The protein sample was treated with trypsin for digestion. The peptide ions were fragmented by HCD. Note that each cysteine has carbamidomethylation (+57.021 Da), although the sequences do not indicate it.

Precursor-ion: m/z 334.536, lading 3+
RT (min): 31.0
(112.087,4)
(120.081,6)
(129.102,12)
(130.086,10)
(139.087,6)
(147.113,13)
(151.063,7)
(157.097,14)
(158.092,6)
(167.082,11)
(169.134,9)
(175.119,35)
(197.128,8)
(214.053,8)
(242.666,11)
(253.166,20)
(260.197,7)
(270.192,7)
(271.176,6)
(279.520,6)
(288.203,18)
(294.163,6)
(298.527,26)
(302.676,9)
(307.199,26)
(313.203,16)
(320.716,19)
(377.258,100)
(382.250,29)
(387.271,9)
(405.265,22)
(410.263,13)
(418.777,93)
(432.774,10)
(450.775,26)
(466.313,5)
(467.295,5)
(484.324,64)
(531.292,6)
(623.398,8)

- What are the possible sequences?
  {"TM(ox)LRPVLR": "99%"}

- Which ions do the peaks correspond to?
  112.087,Imm-R-NH3
158.092,y(1)-NH3
169.134,internal PV-CO
175.119,y(1)
197.128,internal PV
242.666,y(4) 2+
270.192,y(2)-H2O
271.176,y(2)-NH3
288.203,y(2)
313.203,p-CH4SO 3+
320.716,y(5) 2+
377.258,y(6) 2+
387.271,y(3)
418.777,y(7)-CH4SO 2+
450.775,y(7) 2+
466.313,y(4)-H2O
467.295,y(4)-NH3
484.324,y(4)
623.398,y(5)-NH3

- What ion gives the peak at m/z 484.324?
  The ion y(4) accounts for m/z 484.324: the last 4 residues (PVLR), charge 1+.

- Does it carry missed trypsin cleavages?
  It has none.